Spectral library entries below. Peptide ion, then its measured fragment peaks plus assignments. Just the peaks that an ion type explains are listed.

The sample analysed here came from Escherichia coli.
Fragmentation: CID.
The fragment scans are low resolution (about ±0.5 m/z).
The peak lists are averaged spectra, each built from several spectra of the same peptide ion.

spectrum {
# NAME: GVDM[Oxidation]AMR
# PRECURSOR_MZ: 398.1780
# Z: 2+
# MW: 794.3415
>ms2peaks
peak(157.10, 10) [b2] peak(272.20, 4) [b3] peak(306.20, 15) [y2] peak(320.20, 49) [y5++] peak(377.20, 15) [y3]
peak(378.30, 1) [y3 iso1] peak(389.30, 47) [prec-H2O++] peak(419.20, 4) [b4] peak(490.20, 7) [b5] peak(524.10, 11) [y4]
peak(603.20, 3) [b6-H2O] peak(621.10, 12) [b6] peak(639.20, 100) [y5] peak(640.20, 25) [y5 iso1]
}
Confidence: 99%

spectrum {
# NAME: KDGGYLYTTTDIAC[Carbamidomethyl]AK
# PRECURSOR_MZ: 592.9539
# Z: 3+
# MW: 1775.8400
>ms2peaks
peak(378.30, 36) [y3] peak(379.40, 7) [y3 iso1] peak(440.50, 14) [y8++] peak(449.30, 71) [y4] peak(450.30, 23) [y4 iso1]
peak(491.10, 40) [y9++] peak(503.20, 7) [b5-H2O] peak(521.20, 14) [b5] peak(542.00, 40) [b10-H2O++] peak(550.90, 13) [b10++]
peak(562.20, 51) [y5] peak(563.30, 20) [y5 iso1] peak(608.50, 22) [b11++] peak(634.40, 55) [b6] peak(635.40, 15) [b6 iso1]
peak(664.90, 39) [b12++] peak(677.30, 100) [y6] peak(678.40, 33) [y6 iso1] peak(700.60, 36) [b13++] peak(778.40, 49) [y7]
peak(797.40, 35) [b7] peak(816.00, 30) [b15++ or y15-H2O++] peak(879.50, 18) [y8] peak(898.50, 18) [b8] peak(899.40, 9) [b8 iso1]
peak(980.50, 11) [y9] peak(999.50, 9) [b9]
}
Confidence: 99%